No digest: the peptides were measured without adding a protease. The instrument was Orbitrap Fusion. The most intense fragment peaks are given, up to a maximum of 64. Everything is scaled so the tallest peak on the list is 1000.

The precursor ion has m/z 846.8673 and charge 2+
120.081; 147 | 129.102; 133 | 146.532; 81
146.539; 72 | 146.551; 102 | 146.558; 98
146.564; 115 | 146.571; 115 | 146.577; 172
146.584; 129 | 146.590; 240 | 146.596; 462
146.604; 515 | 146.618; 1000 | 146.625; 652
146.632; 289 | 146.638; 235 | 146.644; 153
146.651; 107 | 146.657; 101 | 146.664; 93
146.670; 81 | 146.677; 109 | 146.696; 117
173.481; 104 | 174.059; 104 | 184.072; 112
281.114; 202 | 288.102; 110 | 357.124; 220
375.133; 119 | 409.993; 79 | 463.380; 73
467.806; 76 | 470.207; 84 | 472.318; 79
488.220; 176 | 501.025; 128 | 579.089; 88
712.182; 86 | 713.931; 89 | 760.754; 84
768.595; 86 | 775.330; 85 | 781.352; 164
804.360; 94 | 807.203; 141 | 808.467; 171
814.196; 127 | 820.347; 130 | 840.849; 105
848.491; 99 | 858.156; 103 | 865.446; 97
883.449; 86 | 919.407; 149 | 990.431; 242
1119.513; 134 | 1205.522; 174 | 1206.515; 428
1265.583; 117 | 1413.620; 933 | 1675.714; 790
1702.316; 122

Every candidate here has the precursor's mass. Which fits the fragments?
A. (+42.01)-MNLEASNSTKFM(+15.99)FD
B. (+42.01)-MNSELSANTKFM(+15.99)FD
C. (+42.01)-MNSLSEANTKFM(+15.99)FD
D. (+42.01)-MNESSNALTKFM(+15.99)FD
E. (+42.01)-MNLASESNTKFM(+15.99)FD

C: (+42.01)-MNSLSEANTKFM(+15.99)FD. b and y ions with a match: 6 for A, 8 for B, 10 for C, 6 for D and 7 for E.

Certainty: very strong, 99%
Peak identities: 990.431: b9, 357.124: b3-H2O, 281.114: y2, 488.220: b4, 1205.522: y10, 120.081: immonium F, 375.133: b3, 1265.583: b11, 288.102: b2, 174.059: b1, 804.360: y6, 775.330: b7, 470.207: b4-H2O